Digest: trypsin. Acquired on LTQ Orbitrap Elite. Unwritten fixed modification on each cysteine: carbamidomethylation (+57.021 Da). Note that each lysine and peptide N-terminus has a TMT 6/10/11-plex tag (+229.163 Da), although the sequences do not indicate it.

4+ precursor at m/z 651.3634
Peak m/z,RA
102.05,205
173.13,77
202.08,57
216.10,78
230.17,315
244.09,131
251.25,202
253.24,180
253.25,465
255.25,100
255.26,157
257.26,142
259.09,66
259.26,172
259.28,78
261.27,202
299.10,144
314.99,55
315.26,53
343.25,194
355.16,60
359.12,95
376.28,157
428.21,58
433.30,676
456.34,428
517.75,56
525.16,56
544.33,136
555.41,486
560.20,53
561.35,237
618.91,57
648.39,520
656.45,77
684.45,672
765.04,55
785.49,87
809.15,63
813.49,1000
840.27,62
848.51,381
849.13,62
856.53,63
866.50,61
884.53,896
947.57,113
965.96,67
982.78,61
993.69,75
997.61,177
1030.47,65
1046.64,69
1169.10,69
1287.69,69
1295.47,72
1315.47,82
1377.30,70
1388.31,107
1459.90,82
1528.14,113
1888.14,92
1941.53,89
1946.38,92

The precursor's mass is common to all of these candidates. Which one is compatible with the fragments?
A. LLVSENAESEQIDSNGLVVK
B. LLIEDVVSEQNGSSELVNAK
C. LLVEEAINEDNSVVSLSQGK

Option C: LLVEEAINEDNSVVSLSQGK.

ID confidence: 0.99
Interpreted peaks:
- immonium E, 102.05
- internal-NS, 202.08
- internal-SQ, 216.10
- tag ion, 230.17
- internal-NE, 244.09
- internal-EE, 259.09
- a1, 315.26
- b1, 343.25
- internal-NED, 359.12
- y1, 376.28
- internal-EAIN, 428.21
- y2, 433.30
- b2, 456.34
- y3-NH3, 544.33
- b3, 555.41
- y3, 561.35
- y4, 648.39
- a4, 656.45
- b4, 684.45
- a5, 785.49
- b5, 813.49
- y6, 848.51
- a6, 856.53
- b6, 884.53
- y7, 947.57
- b7, 997.61
- y8, 1046.64